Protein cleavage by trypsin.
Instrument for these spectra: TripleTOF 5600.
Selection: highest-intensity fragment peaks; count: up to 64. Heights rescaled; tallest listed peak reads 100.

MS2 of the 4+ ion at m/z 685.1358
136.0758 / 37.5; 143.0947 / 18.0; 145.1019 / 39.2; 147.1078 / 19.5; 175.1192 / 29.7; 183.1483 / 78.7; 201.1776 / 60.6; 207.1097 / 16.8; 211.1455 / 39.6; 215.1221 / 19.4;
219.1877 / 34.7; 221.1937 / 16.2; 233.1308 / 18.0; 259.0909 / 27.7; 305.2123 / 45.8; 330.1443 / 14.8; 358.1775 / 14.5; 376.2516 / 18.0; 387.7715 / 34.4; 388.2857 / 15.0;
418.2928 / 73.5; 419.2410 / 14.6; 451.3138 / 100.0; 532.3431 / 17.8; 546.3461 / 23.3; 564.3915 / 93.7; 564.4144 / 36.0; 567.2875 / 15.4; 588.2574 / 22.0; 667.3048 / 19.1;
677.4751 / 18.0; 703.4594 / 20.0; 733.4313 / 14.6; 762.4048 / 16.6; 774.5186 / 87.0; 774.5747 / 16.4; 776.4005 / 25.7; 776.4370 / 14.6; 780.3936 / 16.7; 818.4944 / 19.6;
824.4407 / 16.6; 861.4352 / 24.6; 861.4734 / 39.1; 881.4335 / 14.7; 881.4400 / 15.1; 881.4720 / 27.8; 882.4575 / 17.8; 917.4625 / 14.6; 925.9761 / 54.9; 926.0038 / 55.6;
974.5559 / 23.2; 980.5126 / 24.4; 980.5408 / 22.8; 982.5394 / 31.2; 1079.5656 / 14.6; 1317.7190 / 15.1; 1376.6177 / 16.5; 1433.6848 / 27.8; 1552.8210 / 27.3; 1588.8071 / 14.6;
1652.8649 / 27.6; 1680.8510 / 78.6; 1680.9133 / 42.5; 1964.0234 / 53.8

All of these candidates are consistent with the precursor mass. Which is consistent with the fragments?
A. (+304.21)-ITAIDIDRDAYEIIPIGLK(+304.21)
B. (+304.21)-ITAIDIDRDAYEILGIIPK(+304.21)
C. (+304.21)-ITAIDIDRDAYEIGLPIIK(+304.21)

Candidate C.

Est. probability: 0.99
Ion assignments: y1+ = 451.3138 | y2+ = 564.3915 | y3+ = 677.4751 | y4+ = 774.5186 | y4++ = 387.7715 | b1+ = 418.2928 | b4+ = 703.4594 | b5+ = 818.4944 | b9+ = 1317.7190 | b11++ = 776.4005 | b12+ = 1680.8510 | b14++ = 926.0038 | b15+ = 1964.0234 | b15++ = 982.5394 | b14-NH3++ = 917.4625 | a12+ = 1652.8649 | immonium Y = 136.0758 | cleaved tag = 305.2123